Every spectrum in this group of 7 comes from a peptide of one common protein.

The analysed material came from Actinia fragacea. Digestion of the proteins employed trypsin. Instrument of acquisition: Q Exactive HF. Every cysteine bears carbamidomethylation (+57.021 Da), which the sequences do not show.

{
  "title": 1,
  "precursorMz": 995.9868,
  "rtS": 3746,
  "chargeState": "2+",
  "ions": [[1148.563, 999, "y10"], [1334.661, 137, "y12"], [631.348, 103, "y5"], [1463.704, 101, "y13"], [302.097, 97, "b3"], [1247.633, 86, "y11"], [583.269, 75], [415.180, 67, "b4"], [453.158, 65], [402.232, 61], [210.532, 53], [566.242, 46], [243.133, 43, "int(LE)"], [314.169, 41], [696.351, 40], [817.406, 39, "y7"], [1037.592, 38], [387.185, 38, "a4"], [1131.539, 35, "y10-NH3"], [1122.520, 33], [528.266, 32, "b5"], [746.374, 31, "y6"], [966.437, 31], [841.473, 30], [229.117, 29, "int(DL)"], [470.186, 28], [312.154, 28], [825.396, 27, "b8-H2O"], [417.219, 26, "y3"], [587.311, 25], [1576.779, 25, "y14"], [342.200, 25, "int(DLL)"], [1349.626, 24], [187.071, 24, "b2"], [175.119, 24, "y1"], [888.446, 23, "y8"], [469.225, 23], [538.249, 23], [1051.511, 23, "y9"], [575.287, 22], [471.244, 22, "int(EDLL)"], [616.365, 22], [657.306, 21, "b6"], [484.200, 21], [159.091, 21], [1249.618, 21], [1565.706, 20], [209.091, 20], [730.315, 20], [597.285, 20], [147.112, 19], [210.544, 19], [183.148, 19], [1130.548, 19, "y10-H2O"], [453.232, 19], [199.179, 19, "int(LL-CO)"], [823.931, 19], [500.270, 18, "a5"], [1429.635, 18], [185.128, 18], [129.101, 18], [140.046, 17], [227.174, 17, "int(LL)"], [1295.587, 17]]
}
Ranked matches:
1) GEDLLESVPYAADTIQNR 0.99

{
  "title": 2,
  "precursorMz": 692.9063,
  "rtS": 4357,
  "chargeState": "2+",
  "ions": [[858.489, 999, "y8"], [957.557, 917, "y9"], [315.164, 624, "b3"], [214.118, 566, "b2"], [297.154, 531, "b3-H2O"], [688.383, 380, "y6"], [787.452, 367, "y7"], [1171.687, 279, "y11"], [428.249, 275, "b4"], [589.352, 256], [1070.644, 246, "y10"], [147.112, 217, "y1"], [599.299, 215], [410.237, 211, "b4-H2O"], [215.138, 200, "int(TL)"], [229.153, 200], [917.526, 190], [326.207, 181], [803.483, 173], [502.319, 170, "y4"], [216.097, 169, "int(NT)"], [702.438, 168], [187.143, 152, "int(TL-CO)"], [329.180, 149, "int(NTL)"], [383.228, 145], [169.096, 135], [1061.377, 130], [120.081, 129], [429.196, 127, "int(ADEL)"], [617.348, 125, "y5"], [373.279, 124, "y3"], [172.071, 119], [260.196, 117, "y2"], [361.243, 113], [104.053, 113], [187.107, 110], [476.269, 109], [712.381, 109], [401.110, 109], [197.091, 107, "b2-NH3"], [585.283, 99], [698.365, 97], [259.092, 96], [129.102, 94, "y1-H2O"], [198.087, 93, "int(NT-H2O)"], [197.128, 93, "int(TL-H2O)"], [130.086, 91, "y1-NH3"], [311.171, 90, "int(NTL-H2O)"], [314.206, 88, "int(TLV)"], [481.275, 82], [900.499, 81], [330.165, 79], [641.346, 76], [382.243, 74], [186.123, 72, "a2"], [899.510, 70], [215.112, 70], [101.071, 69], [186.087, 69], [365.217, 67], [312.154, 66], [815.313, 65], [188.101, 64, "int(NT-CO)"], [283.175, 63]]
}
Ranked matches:
1) VNTLVAVADELIK 0.99

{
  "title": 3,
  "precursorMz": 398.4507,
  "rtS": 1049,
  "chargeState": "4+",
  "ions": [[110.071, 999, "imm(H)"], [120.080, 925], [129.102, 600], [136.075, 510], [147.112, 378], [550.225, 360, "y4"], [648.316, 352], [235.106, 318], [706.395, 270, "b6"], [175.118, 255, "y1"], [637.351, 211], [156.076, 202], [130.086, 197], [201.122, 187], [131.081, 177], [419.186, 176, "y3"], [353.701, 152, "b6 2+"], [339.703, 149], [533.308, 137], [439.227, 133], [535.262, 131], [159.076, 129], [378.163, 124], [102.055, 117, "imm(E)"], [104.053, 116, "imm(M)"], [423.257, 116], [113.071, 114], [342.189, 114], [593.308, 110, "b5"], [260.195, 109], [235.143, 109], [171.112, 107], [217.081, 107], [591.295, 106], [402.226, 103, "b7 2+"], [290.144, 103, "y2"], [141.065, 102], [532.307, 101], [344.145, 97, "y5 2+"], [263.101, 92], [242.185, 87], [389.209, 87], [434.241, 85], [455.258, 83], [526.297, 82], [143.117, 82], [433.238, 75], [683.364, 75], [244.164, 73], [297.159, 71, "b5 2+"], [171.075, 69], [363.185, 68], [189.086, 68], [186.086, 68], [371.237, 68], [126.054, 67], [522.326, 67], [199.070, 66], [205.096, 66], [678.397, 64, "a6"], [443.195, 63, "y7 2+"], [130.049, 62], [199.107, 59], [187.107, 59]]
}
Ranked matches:
1) HRLEGLPTHMEDR 0.99

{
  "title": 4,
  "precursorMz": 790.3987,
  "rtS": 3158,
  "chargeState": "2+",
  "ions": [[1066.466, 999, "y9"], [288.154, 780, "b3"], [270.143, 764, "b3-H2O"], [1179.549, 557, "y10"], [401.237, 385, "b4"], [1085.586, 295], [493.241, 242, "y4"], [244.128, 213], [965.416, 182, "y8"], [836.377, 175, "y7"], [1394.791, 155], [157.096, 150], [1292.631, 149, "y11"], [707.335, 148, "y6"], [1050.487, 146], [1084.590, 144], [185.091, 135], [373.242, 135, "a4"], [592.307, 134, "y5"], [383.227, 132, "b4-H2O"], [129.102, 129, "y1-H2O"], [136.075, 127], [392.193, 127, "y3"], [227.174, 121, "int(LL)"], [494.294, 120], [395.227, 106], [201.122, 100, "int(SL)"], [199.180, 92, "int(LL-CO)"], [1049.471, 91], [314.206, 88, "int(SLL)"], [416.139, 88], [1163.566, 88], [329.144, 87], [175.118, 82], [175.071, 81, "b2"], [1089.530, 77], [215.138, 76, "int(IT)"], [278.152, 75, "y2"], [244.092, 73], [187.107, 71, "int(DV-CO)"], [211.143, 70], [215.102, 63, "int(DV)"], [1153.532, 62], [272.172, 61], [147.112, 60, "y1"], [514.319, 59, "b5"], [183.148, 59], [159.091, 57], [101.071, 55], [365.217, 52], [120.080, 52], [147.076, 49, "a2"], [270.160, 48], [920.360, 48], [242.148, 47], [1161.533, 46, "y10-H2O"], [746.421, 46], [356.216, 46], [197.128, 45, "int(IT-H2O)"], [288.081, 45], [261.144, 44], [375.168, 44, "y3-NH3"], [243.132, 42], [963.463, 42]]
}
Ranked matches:
1) SSLLITEEDVTNMK 0.99

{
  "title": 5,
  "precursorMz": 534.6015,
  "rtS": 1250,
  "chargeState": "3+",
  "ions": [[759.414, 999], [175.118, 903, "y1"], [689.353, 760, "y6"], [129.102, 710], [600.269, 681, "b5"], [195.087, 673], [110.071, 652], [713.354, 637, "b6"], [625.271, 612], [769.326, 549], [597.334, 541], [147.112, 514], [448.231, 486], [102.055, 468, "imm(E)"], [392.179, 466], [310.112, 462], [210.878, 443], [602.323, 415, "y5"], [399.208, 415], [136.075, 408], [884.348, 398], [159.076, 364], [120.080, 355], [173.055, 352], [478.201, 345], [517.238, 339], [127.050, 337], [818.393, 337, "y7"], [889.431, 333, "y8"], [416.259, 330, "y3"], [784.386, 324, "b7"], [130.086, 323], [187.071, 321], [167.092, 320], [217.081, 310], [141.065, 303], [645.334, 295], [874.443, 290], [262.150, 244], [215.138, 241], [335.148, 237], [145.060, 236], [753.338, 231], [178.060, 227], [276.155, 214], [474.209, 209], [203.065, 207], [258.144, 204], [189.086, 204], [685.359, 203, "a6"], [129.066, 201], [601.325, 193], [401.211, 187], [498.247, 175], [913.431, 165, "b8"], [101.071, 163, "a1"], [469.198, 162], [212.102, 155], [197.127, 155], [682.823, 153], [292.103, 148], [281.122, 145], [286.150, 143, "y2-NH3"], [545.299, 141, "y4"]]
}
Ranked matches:
1) QRDEALAESGELQR 0.99

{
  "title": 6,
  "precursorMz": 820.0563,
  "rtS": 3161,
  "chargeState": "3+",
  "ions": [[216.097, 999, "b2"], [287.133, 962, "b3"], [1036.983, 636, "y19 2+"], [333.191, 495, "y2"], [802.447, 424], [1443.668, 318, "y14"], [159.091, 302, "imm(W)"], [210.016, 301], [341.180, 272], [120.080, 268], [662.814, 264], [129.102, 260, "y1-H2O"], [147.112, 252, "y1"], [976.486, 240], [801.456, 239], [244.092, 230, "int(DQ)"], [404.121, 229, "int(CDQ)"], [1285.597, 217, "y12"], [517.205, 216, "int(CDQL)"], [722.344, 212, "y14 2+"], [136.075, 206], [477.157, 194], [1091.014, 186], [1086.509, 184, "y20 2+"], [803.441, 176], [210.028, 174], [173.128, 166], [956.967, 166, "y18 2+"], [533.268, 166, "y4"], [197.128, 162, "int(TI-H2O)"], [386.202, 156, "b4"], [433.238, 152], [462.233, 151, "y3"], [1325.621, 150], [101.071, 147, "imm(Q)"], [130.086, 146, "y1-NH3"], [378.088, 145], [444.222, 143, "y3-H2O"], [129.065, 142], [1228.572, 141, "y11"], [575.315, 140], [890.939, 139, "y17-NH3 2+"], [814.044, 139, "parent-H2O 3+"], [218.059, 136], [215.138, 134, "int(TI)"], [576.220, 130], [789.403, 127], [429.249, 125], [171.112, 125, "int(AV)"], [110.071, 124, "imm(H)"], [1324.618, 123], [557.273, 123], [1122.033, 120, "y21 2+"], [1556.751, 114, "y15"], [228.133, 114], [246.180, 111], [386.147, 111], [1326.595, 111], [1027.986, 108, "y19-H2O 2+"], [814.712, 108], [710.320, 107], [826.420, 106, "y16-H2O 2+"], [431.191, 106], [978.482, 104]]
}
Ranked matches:
1) TNAVCDQLIGTGHSDAATIAEWK 0.99

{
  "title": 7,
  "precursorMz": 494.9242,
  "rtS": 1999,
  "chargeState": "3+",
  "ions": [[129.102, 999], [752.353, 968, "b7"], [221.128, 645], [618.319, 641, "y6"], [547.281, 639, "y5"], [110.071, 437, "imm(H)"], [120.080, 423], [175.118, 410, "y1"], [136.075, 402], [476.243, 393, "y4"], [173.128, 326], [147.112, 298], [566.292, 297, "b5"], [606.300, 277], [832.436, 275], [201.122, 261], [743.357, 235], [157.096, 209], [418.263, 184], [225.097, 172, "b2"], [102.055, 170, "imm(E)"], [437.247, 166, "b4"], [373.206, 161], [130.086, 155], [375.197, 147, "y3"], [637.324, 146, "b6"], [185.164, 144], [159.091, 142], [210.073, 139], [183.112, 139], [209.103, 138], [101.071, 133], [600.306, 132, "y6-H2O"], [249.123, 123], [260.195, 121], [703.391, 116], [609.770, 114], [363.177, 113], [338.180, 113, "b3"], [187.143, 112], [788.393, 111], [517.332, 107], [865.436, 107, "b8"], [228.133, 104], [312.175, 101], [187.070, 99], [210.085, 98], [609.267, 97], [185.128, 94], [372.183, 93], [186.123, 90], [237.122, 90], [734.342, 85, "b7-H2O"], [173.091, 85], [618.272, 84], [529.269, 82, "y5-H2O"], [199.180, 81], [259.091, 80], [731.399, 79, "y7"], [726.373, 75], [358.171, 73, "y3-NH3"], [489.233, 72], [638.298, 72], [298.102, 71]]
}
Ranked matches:
1) HSLVEADIAATAER 0.99

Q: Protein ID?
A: Spectrin beta chain (LOC116290061, A0A6P8HCV3, Actinia tenebrosa).